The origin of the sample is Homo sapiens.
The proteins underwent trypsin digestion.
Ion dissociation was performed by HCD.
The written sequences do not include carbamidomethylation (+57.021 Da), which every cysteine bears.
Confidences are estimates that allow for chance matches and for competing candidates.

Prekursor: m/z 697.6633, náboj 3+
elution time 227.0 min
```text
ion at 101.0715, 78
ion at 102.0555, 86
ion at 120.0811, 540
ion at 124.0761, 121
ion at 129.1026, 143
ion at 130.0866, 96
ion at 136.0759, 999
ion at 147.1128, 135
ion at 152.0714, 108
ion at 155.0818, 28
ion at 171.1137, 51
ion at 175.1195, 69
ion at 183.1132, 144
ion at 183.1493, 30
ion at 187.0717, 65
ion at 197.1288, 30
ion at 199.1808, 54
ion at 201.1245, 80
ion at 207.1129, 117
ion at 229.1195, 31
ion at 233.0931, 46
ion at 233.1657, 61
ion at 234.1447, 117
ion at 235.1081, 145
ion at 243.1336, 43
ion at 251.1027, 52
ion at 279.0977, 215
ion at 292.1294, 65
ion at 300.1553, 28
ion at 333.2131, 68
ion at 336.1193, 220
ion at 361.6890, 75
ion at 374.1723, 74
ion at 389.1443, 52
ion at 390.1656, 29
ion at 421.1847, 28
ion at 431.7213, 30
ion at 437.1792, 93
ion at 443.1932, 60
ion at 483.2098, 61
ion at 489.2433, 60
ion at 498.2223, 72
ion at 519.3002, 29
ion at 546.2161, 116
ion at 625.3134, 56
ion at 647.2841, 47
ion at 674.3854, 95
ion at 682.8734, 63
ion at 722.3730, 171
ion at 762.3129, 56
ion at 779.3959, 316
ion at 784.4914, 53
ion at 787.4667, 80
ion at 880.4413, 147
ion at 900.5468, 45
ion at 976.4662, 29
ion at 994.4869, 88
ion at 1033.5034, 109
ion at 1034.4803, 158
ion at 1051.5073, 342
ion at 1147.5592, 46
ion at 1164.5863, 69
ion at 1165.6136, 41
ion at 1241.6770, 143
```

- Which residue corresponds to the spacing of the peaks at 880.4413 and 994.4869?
  Peak-to-peak difference 114.0456; matches asparagine (N), residue mass 114.0429.

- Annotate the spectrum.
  [(147.1128, "y1+ +K"), (234.1447, "y2+ +S"), (333.2131, "y3+ +V"), (625.3134, "y5+ +YE"), (722.3730, "y6+ +P"), (361.6890, "y6++"), (779.3959, "y7+ +G"), (880.4413, "y8+ +T"), (994.4869, "y9+ +N"), (1051.5073, "y10+ +G"), (1164.5863, "y11+ +I"), (374.1723, "b3+ +(-17.03)-QVY"), (546.2161, "b5+ +DG"), (129.1026, "y1-H2O+"), (130.0866, "y1-NH3+"), (431.7213, "y8-H2O++"), (976.4662, "y9-H2O+"), (1033.5034, "y10-H2O+"), (1034.4803, "y10-NH3+"), (1147.5592, "y11-NH3+"), (762.3129, "b7-H2O+"), (183.1132, "a2+"), (155.0818, "internal-GP"), (171.1137, "internal-IG"), (201.1245, "internal-EV-CO"), (207.1129, "internal-FS-CO"), (229.1195, "internal-EV"), (235.1081, "internal-FS"), (251.1027, "internal-YD-CO"), (279.0977, "internal-YD"), (292.1294, "internal-GFS"), (336.1193, "internal-YDG"), (390.1656, "internal-PYE"), (101.0715, "immonium Q"), (102.0555, "immonium E"), (120.0811, "immonium F"), (136.0759, "immonium Y")]

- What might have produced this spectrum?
  (-17.03)-QVYDGFSFIGNTGPYEVSK
Assignment confidence: very strong, 99%